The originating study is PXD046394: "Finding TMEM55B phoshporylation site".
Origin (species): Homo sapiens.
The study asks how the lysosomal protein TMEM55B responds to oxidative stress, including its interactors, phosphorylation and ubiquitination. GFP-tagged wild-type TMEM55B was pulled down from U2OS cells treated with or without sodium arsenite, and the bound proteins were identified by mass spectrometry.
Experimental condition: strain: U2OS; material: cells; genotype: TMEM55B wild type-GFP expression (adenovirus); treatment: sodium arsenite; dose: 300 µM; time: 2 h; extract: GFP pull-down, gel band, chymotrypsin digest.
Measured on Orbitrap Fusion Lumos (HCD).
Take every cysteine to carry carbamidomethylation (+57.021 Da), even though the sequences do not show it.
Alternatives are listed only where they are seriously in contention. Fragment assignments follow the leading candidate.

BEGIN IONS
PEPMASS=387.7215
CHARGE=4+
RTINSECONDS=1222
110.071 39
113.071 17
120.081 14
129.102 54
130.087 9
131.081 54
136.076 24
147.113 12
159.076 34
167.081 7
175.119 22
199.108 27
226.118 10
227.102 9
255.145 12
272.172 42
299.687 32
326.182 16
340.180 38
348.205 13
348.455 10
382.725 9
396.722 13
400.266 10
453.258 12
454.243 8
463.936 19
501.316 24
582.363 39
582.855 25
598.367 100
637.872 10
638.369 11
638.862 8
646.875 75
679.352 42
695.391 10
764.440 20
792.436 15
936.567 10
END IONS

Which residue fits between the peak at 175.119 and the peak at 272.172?
Measured gap 97.053 versus residue mass 97.053: a match to proline (P).

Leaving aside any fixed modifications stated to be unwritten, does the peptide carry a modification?
No, nothing to report.

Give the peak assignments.
y1: 175.12
y2: 272.17
y3: 400.27
y4: 501.32
y5: 598.37
y5++: 299.69
y8: 936.57
y11++: 646.88
y12+++: 463.94
y12++++: 348.21
b2: 159.08
b12++: 638.86
y2-NH3: 255.15
y11-H2O++: 637.87
y11-NH3++: 638.37
a2: 131.08
internal PT: 199.11
internal PQ: 226.12
internal PE: 227.10
internal ARPQ: 453.26
internal PEAR: 454.24
internal PEARPQ: 679.35
y12++++ M+1: 348.46

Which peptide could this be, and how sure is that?
1. ASPEARPQIPTKPR - confident